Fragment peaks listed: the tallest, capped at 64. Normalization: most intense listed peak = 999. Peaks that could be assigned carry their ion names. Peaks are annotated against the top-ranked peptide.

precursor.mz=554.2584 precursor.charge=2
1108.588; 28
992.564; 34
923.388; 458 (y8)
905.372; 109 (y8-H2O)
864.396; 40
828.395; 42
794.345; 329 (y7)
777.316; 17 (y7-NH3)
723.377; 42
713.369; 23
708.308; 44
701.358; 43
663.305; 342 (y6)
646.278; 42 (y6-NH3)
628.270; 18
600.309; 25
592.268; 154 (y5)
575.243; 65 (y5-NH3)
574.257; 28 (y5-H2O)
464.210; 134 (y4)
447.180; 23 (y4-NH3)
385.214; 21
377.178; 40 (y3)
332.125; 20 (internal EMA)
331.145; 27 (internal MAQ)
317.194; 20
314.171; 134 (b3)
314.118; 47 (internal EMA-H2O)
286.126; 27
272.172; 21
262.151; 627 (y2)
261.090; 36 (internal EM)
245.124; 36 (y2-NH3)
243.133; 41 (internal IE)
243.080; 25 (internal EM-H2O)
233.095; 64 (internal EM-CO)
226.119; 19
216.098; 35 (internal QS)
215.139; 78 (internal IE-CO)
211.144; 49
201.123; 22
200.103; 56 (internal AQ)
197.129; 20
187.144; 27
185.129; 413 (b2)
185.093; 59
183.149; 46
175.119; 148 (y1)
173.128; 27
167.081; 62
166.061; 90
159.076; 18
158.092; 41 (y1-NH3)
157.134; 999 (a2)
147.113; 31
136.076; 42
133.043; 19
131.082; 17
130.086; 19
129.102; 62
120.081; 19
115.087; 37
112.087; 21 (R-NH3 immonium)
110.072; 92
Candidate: AIEMAQSDSR
Probability: 99%
Also possible: n/a
Precursor mass error: -0.3 ppm
Share of listed intensity explained: 79%
Bond coverage: 8 of 9
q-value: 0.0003

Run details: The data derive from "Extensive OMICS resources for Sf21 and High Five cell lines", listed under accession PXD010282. The study covers Spodoptera frugiperda and Trichoplusia ni. Experimental condition: strain: Sf21; material: cells; extract: tryptic peptides, high pH reversed-phase prefractionated; method: MaxQuant Andromeda peak list, HCD FTMS. The enzyme used for digestion was trypsin. Peaks come from MaxQuant's processed lists, in which most multiply charged fragments are given as 1+.